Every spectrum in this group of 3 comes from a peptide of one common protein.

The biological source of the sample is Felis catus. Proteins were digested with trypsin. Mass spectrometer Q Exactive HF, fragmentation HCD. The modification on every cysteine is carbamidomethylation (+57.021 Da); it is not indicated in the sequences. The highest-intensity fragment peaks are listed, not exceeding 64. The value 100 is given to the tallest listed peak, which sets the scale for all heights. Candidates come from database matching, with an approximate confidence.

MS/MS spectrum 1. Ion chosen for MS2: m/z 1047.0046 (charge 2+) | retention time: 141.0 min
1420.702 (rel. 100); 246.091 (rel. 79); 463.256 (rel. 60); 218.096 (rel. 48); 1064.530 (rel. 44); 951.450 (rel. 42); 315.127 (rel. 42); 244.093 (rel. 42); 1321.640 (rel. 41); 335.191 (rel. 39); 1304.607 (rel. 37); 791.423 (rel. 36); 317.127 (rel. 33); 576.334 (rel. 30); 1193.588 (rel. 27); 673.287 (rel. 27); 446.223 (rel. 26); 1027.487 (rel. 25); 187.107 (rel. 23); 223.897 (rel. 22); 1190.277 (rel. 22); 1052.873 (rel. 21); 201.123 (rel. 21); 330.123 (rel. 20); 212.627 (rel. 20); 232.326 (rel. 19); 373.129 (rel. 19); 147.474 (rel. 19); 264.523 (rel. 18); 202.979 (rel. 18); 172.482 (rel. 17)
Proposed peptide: NMADQIVQEICSQIQSTK
Confidence: confident, 99%
Other contenders: none in contention
Ion assignments:
1420.702: y12
246.091: b2
463.256: y4
218.096: a2
1064.530: y9
951.450: y8
315.127: int(ADQ)
244.093: int(DQ)
1321.640: y11
335.191: y3
1304.607: y11-17
791.423: y7
317.127: b3
576.334: y5
1193.588: y10
673.287: b6
446.223: y4-17

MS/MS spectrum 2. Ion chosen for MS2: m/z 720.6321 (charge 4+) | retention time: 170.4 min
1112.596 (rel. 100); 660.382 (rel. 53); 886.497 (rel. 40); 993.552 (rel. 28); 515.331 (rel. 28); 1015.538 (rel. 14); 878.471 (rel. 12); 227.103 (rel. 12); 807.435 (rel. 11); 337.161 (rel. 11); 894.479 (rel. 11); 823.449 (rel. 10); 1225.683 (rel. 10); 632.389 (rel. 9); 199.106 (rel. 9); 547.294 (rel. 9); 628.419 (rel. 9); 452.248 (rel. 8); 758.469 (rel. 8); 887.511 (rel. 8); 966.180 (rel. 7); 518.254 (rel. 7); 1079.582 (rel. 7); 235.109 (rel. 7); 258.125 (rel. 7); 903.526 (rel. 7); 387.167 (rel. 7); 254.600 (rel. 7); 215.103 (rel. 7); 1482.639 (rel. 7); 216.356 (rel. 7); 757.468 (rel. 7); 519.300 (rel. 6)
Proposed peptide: GHAAPILYAVWAEAGFLPEEELLNLR
Confidence: confident, 99%
Other contenders: none in contention
Ion assignments:
1112.596: y9
660.382: b7
886.497: y7
993.552: b10
515.331: y4
1015.538: y8
227.103: int(PE)
337.161: b4
894.479: b9
823.449: b8
1225.683: y10
632.389: a7
199.106: int(PE-28)
547.294: b6
628.419: y5
235.109: int(YA)
258.125: int(WA)
387.167: int(WAE)
757.468: y6

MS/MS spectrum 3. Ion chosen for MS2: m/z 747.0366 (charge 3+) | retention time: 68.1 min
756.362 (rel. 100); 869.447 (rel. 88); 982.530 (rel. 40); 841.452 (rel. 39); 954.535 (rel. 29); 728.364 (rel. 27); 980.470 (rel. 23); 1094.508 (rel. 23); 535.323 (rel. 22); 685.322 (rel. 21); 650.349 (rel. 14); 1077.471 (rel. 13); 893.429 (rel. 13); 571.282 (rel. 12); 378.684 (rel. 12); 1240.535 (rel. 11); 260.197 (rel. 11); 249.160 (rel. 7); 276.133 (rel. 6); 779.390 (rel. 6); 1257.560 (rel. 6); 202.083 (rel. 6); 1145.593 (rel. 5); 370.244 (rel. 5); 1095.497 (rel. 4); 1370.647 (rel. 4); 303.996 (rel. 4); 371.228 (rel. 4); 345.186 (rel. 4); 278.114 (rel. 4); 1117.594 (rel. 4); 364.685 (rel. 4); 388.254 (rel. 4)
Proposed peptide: TSRPENAIIYNSNEDFQIK
Confidence: confident, 99%
Other contenders: none in contention
Ion assignments:
756.362: b7
869.447: b8
982.530: b9
841.452: a8
954.535: a9
728.364: a7
980.470: y8
1094.508: y9
535.323: y4
685.322: b6
650.349: y5
1077.471: y9-17
893.429: y7
571.282: b5
378.684: b7^2+
1240.535: y10-17
260.197: y2
276.133: int(FQ)
779.390: y6
1257.560: y10
202.083: int(NS)
1145.593: b10
370.244: y3-18
1370.647: y11
371.228: y3-17
345.186: b3
278.114: int(YN)
1117.594: a10
388.254: y3

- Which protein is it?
  Transketolase (TKT, A0ABI7YVR3).

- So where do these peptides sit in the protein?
  GHAAPILYAVWAEAGFLPEEELLNLR (76-101), NMADQIVQEICSQIQSTK (328-345), TSRPENAIIYNSNEDFQIK (535-553).

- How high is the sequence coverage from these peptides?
  63/686 residues (9%).